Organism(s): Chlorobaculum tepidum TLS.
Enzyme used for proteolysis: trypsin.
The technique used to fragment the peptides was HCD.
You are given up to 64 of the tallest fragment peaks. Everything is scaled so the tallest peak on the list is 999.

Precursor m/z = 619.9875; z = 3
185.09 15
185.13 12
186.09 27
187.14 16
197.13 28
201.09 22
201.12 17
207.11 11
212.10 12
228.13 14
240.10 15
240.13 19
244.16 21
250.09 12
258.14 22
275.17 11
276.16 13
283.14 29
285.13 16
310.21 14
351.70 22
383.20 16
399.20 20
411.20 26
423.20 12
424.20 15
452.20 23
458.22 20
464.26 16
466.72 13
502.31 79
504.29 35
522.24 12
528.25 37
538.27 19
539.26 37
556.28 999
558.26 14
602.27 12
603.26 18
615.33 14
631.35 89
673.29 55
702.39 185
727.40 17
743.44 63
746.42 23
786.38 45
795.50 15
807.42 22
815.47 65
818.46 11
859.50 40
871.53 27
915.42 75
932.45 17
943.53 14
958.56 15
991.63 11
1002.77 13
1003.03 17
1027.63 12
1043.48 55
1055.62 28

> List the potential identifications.
SSVHFDLEQLAEAQKR (confidence 99%)

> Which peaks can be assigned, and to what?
[(502.31, "y(4)"), (631.35, "y(5)"), (702.39, "y(6)"), (351.70, "y(6)++"), (815.47, "y(7)"), (943.53, "y(8)"), (411.20, "b(4)"), (558.26, "b(5)"), (673.29, "b(6)"), (786.38, "b(7)"), (915.42, "b(8)"), (458.22, "b(8)++"), (1043.48, "b(9)"), (522.24, "b(9)++"), (383.20, "a(4)")]

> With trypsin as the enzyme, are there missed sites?
It contains 1, located after K15.

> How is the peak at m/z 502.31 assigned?
The signal at m/z 502.31 corresponds to y(4), namely the last 4 residues (AQKR), charge 1+.